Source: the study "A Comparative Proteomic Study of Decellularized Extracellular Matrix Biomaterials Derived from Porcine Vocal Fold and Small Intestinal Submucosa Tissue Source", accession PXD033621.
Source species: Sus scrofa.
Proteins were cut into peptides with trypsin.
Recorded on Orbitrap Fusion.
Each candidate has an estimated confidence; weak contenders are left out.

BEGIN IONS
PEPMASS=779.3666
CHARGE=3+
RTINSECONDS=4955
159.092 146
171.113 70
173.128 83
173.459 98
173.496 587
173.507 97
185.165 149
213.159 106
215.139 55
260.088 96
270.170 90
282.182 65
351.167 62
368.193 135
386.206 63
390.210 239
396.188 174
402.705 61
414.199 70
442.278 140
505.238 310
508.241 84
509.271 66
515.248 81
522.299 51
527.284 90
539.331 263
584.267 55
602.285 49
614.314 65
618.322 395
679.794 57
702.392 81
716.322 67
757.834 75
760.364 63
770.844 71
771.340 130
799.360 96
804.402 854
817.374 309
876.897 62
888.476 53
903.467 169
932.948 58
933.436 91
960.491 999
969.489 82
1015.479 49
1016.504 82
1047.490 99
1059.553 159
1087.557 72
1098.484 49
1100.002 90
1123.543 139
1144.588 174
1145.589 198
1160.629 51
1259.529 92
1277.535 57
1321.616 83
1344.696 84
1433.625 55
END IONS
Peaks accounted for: 390.210 [y4] | 505.238 [y5] | 618.322 [y6] | 804.402 [y7] | 402.705 [y7^2+] | 903.467 [y8] | 960.491 [y9] | 1059.553 [y10] | 1321.616 [y12] | 760.364 [y14^2+] | 171.113 [b2] | 515.248 [b5] | 602.285 [b6] | 817.374 [b8] | 1015.479 [b10] | 1277.535 [b12] | 1433.625 [b14] | 584.267 [b6-18] | 799.360 [b8-18] | 1259.529 [b12-18] | 414.199 [internal-SQPT] | 159.092 [imm. W]
Interpretation: VASEQSSQPTC(+58.01)TVGVWIDAGSR (confident)
Chemical formula: C97H154N28O37S; Calculated mass: 2335.0750 Da; Mass error: +1.3 ppm; Intensity explained: 50%; Measured neutral mass: 2335.078 Da; Residues whose order the peaks leave open: V1-A2, S3-Q5, S7-Q8, P9-T10, C11-T12, A19-R22